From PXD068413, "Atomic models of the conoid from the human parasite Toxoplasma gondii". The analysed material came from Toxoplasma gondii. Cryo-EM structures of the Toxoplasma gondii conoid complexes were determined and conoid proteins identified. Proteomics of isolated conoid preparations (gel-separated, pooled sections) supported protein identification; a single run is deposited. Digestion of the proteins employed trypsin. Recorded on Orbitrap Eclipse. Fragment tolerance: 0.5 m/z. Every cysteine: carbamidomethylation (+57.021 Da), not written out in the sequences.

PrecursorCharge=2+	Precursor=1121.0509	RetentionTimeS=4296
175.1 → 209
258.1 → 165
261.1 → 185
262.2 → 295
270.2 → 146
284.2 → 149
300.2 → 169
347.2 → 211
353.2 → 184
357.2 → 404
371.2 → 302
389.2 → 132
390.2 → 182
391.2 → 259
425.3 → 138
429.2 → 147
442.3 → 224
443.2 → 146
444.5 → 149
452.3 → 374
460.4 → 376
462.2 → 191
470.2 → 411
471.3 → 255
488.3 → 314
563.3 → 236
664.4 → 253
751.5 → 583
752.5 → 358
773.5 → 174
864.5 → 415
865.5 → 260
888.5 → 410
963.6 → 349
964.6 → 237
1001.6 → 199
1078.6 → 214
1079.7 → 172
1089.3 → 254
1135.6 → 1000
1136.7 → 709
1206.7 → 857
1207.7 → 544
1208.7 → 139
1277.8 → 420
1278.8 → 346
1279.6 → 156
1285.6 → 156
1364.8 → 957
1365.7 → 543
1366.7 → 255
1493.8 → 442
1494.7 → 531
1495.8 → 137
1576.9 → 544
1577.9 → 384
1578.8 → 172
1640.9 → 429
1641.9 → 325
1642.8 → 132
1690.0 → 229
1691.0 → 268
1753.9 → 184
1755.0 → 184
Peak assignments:
175.1 y1 +R
262.2 y2 +S
391.2 y3 +E
462.2 y4 +A
563.3 y5 +T
664.4 y6 +T
751.5 y7 +S
864.5 y8 +L
963.6 y9 +V
1078.6 y10 +D
1135.6 y11 +G
1206.7 y12 +A
1277.8 y13 +A
1364.8 y14 +S
1493.8 y15 +E
1640.9 y16 +M(+15.99)
1753.9 y17 +I
389.2 b4
488.3 b5 +V
964.6 b9
284.2 b3-H2O
460.4 a5
752.5 y7 iso1
865.5 y8 iso1
1079.7 y10 iso1
1136.7 y11 iso1
1207.7 y12 iso1
1365.7 y14 iso1
1641.9 y16 iso1
1755.0 y17 iso1
Possible peptides:
  ISTSVIM(+15.99)ESAAGDVLSTTAESR	high, 99%
Mods: oxidation on M7 | Molecular formula: C91H157N25O38S | Theoretical neutral mass: 2240.0842 Da | Matched intensity: 58% | Backbone bonds with an ion: 18 of 21 | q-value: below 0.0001 | Protein match: Filamin/ABP280 repeat-containing protein (TGME49_271780, S8F1N8) | Residues: 2438-2459 | Organism: Toxoplasma gondii | Observed mass: 2240.087 Da | Order not fixed by the main ion series: I1-S4